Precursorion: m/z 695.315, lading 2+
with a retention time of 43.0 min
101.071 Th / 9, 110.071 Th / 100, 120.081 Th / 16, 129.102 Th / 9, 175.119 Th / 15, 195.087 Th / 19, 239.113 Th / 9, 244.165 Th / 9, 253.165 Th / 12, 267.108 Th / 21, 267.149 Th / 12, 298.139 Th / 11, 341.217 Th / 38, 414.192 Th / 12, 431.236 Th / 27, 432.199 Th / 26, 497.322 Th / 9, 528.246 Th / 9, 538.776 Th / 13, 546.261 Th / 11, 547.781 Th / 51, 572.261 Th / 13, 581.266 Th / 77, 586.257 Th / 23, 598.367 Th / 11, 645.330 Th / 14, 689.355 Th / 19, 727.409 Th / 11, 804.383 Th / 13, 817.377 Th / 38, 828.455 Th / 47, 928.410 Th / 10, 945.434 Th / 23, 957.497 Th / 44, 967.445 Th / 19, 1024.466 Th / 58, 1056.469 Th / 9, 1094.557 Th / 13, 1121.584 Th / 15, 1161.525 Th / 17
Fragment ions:
- 175.12: y1 +R
- 689.36: y6
- 804.38: y7 +D
- 967.45: y8 +Y
- 1024.47: y9 +G
- 1161.53: y10 +H
- 581.27: y10++
- 572.26: y10-H2O++
- 101.07: immonium Q
- 110.07: immonium H
Suggested sequence: MPHGYDTQVGER
Chance of being right: 99%
Mods: none
Formula: C58H88N18O20S
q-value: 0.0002
Species: Mus musculus
Residues the ladder does not order: M1-P2, T7-E11
Probable co-eluting peptide: FFHETETPRPK (2+), giving y2 244.17, b3 432.20, y5 598.37, y6 727.41, y7 828.46, y8 957.50, y9 1094.56

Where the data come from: Source organism: Mus musculus. Experimental condition: genotype: wild type. For digestion, trypsin was used. Recorded with HCD fragmentation (instrument: Q Exactive Plus).